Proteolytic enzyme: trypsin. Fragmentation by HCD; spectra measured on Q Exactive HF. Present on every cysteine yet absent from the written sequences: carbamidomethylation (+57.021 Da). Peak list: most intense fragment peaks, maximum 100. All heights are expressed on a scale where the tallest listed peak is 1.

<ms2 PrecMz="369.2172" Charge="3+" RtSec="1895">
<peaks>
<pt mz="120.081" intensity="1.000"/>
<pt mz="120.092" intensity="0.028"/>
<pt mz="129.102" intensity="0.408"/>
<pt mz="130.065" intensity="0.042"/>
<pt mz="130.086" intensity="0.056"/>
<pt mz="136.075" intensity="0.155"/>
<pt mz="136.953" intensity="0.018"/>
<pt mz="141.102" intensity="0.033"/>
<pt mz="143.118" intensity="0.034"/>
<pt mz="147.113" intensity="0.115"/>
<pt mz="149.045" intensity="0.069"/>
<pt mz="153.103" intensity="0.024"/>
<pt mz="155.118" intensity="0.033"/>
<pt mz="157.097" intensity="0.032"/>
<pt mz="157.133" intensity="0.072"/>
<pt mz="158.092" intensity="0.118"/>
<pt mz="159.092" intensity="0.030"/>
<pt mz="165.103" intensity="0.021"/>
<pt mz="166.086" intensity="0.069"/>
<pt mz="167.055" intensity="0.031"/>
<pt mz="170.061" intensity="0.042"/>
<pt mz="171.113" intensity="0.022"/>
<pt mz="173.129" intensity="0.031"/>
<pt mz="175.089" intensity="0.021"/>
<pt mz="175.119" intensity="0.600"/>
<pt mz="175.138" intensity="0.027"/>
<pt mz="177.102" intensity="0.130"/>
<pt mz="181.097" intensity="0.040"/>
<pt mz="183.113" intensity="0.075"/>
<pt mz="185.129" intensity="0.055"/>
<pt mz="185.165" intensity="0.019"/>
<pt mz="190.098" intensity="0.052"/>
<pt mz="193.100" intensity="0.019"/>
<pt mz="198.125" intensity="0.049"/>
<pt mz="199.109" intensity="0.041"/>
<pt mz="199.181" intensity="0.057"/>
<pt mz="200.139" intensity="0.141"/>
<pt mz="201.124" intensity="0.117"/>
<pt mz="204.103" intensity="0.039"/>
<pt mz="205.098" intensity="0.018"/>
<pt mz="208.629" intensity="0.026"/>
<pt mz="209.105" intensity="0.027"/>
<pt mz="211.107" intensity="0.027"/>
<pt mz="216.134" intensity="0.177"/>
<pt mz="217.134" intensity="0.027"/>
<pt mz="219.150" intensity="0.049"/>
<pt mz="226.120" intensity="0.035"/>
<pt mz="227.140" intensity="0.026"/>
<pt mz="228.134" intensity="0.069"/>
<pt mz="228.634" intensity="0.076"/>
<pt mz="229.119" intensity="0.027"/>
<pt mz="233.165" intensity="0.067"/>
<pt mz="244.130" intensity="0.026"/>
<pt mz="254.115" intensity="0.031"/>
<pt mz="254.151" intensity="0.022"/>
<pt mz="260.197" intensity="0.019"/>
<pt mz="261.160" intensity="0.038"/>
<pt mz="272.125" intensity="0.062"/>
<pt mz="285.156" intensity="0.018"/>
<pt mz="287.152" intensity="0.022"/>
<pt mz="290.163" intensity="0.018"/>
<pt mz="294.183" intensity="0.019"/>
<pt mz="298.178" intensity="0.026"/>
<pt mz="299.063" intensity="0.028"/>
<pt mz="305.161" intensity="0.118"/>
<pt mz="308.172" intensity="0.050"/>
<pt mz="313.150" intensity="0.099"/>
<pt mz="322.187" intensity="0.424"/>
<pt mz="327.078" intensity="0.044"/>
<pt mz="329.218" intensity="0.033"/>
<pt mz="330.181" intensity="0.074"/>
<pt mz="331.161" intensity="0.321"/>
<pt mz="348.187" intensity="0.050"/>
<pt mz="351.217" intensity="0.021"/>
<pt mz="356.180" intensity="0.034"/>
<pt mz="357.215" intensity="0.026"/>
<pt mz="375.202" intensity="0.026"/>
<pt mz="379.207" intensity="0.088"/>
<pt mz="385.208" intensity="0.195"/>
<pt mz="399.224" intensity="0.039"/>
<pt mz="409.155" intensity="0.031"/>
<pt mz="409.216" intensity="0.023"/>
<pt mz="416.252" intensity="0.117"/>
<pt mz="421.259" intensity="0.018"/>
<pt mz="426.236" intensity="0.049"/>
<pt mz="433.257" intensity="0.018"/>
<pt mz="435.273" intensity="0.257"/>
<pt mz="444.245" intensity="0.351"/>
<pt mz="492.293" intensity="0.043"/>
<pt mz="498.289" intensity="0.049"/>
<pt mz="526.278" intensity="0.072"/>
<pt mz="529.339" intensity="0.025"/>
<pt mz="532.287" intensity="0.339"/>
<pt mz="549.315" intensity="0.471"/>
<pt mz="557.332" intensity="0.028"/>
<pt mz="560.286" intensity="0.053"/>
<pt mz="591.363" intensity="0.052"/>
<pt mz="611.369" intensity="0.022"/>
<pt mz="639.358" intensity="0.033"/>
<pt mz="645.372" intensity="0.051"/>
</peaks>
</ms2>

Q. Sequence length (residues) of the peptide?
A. Residue count: 9.

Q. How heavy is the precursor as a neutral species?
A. The calculation (m/z − 1.00728) × 3 returns 1104.630 Da.

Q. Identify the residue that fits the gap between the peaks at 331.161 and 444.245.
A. The separation is 113.084, consistent with leucine or isoleucine (L/I) at residue mass 113.084.

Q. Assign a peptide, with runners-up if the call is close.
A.
1) SKDIINLFR (very high)

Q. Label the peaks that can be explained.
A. 120.081 [imm. F]; 158.092 [y1-NH3]; 166.086 [b3++]; 175.119 [y1]; 198.125 [b2-H2O]; 199.109 [b2-NH3]; 200.139 [internal IN-CO]; 201.124 [internal DI-CO]; 216.134 [b2]; 228.134 [internal IN]; 229.119 [internal DI]; 233.165 [internal LF-CO]; 244.130 [internal KD]; 261.160 [internal LF]; 305.161 [y2-NH3]; 313.150 [b3-H2O]; 322.187 [y2]; 331.161 [b3]; 357.215 [internal KDI]; 375.202 [internal NLF]; 416.252 [a4]; 426.236 [b4-H2O]; 435.273 [y3]; 444.245 [b4]; 532.287 [y4-NH3]; 549.315 [y4]; 557.332 [b5]; 645.372 [y5-NH3]

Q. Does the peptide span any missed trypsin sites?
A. Count: 1. Location: after K2.

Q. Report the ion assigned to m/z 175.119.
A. m/z 175.119 is y1: the last residue (R), charge 1+.

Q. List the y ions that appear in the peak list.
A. y1, y2, y3 and y4.

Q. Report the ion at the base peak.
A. It is imm. F at m/z 120.081: the immonium ion of phenylalanine.